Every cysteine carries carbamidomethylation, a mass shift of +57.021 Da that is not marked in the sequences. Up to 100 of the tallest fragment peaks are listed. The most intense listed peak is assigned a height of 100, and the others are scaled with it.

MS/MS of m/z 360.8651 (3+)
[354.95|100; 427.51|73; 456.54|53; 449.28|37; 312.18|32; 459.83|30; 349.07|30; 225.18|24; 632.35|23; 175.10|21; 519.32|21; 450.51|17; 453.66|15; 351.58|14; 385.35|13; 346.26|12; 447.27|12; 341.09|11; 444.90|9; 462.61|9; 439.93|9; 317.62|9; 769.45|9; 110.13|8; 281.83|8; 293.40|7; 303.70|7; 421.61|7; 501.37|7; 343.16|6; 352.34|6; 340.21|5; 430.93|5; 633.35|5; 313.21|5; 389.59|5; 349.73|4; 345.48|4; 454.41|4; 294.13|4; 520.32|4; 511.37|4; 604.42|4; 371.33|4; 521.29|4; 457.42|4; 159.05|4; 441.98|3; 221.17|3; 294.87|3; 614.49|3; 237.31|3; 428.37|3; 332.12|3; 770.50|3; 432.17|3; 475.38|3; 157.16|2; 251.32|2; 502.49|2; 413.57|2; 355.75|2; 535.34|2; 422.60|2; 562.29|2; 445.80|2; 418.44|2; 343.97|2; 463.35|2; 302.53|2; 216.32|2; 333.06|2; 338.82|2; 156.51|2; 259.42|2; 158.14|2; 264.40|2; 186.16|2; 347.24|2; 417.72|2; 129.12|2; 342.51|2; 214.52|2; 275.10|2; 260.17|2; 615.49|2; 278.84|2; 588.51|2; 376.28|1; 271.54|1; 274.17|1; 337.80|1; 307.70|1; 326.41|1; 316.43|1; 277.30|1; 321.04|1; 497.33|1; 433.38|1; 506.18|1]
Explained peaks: 175.10 = y(1) | 312.18 = y(2) | 449.28 = y(3) | 225.18 = y(3)^2 | 562.29 = y(4) | 281.83 = y(4)^2 | 462.61 = y(8)^2 | 519.32 = b(5) | 632.35 = b(6) | 769.45 = b(7) | 385.35 = b(7)^2 | 343.16 = b(3)-18 | 444.90 = b(8)-18^2 | 453.66 = b(8)^2 or y(8)-18^2 | 354.95 = p-18^3 | 110.13 = imm H | 520.32 = b(5) isotope | 633.35 = b(6) isotope | 770.50 = b(7) isotope
Candidate: RFGGTLHHR, 99%
Modified residues: none; Monoisotopic mass: 1079.5737 Da; Matched intensity: 43%; Protein match: succinate dehydrogenase (sdhA, A0A0H3K851); Taxon: Staphylococcus aureus; Precursor neutral mass: 1079.573 Da

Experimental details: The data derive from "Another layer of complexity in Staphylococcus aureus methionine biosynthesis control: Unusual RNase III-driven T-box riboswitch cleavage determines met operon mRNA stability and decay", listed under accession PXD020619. Species sampled: Staphylococcus aureus subsp. aureus str. Newman. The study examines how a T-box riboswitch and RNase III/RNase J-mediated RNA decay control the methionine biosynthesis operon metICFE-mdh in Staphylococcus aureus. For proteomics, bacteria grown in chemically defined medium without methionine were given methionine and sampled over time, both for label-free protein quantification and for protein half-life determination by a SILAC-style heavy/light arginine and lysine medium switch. Enzyme used for proteolysis: trypsin. Fragmentation | CID. Low-resolution MS/MS; allow 0.5 m/z on fragment masses.